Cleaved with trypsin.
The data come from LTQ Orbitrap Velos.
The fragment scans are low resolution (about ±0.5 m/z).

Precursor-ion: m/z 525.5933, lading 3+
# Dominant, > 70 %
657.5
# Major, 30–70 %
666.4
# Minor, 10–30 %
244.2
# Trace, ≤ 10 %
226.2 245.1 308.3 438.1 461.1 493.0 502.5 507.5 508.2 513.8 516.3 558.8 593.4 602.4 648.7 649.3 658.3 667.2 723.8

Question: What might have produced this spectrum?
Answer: ENQSLESGDKKDPK, 99%

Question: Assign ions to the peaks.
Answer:
y9++	502.5
y11++ +SL	602.4
y2 or b2	244.2
b12-H2O++ or y12-H2O++	657.5
y12++ or b12++	666.4

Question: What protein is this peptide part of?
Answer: NADH dehydrogenase [ubiquinone] 1 alpha subcomplex assembly factor 3 (BEMITA_LOCUS7780, A0A9P0ABB5), residues 301 to 314.

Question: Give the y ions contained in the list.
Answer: y9 and y11.

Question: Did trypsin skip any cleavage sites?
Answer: 2, located after K10 and K11.